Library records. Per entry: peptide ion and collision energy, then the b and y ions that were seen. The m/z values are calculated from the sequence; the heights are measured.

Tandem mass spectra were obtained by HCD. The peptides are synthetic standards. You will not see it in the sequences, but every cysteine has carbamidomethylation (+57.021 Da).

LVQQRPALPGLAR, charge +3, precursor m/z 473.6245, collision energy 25
BEGIN PEAKS
603.857: 100 <y11 2+>
513.314: 20 <y5>
257.161: 18 <y5 2+>
653.391: 16 <y12 2+>
539.828: 13 <y10 2+>
213.160: 10 <b2>
906.552: 5 <b8>
397.238: 5 <b7 2+>
453.780: 4 <b8 2+>
793.468: 3 <b7>
416.262: 3 <y4>
475.798: 3 <y9 2+>
794.488: 3 <y8>
397.748: 1 <y8 2+>
341.218: 1 <b3>
313.193: 1 <b5 2+>
625.378: 1 <b5>
626.398: 1 <y6>
175.119: 1 <y1>
359.240: 1 <y3>
313.703: 1 <y6 2+>
530.817: 1 <b10 2+>
697.436: 1 <y7>
246.156: 1 <y2>
502.306: 1 <b9 2+>
469.277: 1 <b4>
361.719: 1 <b6 2+>
722.431: 1 <b6>
1060.626: 1 <b10>
END PEAKS

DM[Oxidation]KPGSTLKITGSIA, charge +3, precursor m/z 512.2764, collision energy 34
BEGIN PEAKS
263.070: 100 <b2>
666.845: 52 <b13 2+>
203.139: 39 <y2>
391.165: 30 <b3>
846.403: 26 <b8>
623.329: 16 <b12 2+>
544.294: 15 <b10 2+>
632.271: 9 <b6>
710.397: 8 <y14 2+>
733.319: 7 <b7>
974.498: 7 <b9>
594.818: 6 <b11 2+>
723.387: 6 <b14 2+>
487.752: 6 <b9 2+>
636.880: 4 <y13 2+>
1087.582: 4 <b10>
689.419: 4 <y7>
545.239: 3 <b5>
423.705: 3 <b8 2+>
END PEAKS

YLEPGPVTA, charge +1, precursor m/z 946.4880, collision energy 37
BEGIN PEAKS
541.298: 100 <y6>
387.224: 54 <y4>
191.103: 32 <y2>
277.155: 27 <b2>
444.245: 23 <y5>
406.197: 6 <b3>
290.171: 3 <y3>
670.341: 1 <y7>
560.271: 1 <b5>
503.250: 1 <b4>
END PEAKS

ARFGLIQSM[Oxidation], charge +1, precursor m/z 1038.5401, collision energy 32
BEGIN PEAKS
873.494: 100 <b8>
228.146: 37 <b2>
545.319: 30 <b5>
786.462: 28 <b7>
658.404: 27 <b6>
381.144: 23 <y3>
253.085: 20 <y2>
166.053: 20 <y1>
375.214: 19 <b3>
END PEAKS

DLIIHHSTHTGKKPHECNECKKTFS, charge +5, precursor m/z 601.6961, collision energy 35
BEGIN PEAKS
229.118: 100 <b2>
106.050: 42 <y1>
342.202: 33 <b3>
805.043: 21 <y20 3+>
650.977: 15 <y16 3+>
385.697: 15 <y6 2+>
253.118: 14 <y2>
768.832: 14 <y12 2+>
482.261: 12 <y4>
598.287: 10 <y14 3+>
759.356: 9 <y19 3+>
799.039: 9 <b20 3+>
850.729: 8 <y21 3+>
617.294: 7 <y15 3+>
512.891: 7 <y12 3+>
651.776: 6 <y10 2+>
507.240: 6 <y8 2+>
720.306: 5 <y11 2+>
730.346: 4 <y18 3+>
975.962: 4 <y16 2+>
925.438: 4 <y15 2+>
450.218: 3 <y7 2+>
696.663: 3 <y17 3+>
832.880: 3 <y13 2+>
354.166: 2 <y3>
555.589: 2 <y13 3+>
527.775: 2 <b9 2+>
455.286: 2 <b4>
408.722: 2 <b7 2+>
606.810: 2 <b11 2+>
END PEAKS

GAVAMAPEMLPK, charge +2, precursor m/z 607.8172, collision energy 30
BEGIN PEAKS
714.385: 100 <y6>
228.134: 84 <b3>
916.463: 80 <y8>
785.423: 80 <y7>
987.500: 77 <y9>
244.166: 45 <y2>
299.171: 39 <b4>
357.250: 13 <y3>
357.696: 12 <y6 2+>
430.212: 11 <b5>
488.290: 9 <y4>
147.113: 7 <y1>
501.249: 7 <b6>
129.066: 5 <b2>
1086.569: 4 <y10>
393.215: 4 <y7 2+>
END PEAKS